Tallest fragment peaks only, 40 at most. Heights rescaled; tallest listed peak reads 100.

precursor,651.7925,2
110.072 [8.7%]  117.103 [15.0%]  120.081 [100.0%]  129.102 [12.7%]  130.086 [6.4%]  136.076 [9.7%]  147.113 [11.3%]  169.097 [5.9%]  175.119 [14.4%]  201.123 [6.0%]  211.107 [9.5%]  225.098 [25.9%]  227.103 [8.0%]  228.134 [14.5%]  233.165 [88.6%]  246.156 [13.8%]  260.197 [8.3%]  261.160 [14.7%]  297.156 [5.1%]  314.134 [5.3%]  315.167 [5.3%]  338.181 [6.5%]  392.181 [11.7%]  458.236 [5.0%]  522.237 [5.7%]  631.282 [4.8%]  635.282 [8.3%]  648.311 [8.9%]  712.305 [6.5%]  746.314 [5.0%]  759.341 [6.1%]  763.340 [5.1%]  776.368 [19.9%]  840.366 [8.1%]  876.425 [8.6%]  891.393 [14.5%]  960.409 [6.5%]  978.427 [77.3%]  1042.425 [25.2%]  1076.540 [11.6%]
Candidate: FISDQW[Trp->Kynurenin]M[Oxidation]EAR
Estimated confidence: high, 90%
Modifications: oxidation to kynurenine on W6 and oxidation on M7 | Molecular formula: C56H83N15O19S | Share of listed intensity explained: 65% | Order not shown by the fragments: F1-I2, S3-D4, M7-E8
Fragment matches:
110.072 [8.7%] [n/a]  117.103 [15.0%] [n/a]  120.081 [100.0%] [immonium F]  129.102 [12.7%] [n/a]  130.086 [6.4%] [n/a]  136.076 [9.7%] [n/a]  147.113 [11.3%] [n/a]  169.097 [5.9%] [n/a]  175.119 [14.4%] [y_1]  201.123 [6.0%] [internal IS]  211.107 [9.5%] [n/a]  225.098 [25.9%] [n/a]  227.103 [8.0%] [n/a]  228.134 [14.5%] [n/a]  233.165 [88.6%] [a_2]  246.156 [13.8%] [y_2]  260.197 [8.3%] [n/a]  261.160 [14.7%] [b_2]  297.156 [5.1%] [n/a]  314.134 [5.3%] [n/a]  315.167 [5.3%] [n/a]  338.181 [6.5%] [n/a]  392.181 [11.7%] [n/a]  458.236 [5.0%] [y_4-CH4SO]  522.237 [5.7%] [y_4]  631.282 [4.8%] [n/a]  635.282 [8.3%] [n/a]  648.311 [8.9%] [y_5-CH4SO]  712.305 [6.5%] [y_5]  746.314 [5.0%] [n/a]  759.341 [6.1%] [n/a]  763.340 [5.1%] [b_6-H2O]  776.368 [19.9%] [y_6-CH4SO]  840.366 [8.1%] [y_6]  876.425 [8.6%] [n/a]  891.393 [14.5%] [y_7-CH4SO]  960.409 [6.5%] [n/a]  978.427 [77.3%] [y_8-CH4SO]  1042.425 [25.2%] [y_8]  1076.540 [11.6%] [n/a]

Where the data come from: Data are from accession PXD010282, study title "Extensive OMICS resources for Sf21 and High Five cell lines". The study's record names Spodoptera frugiperda and Trichoplusia ni. Recorded for this sample: strain: Sf21; material: cells; extract: tryptic peptides, high pH reversed-phase prefractionated; method: MaxQuant Andromeda peak list, HCD FTMS. Cleavage enzyme: trypsin. Where isotope peaks gave a fragment's charge, it was converted to its singly charged m/z.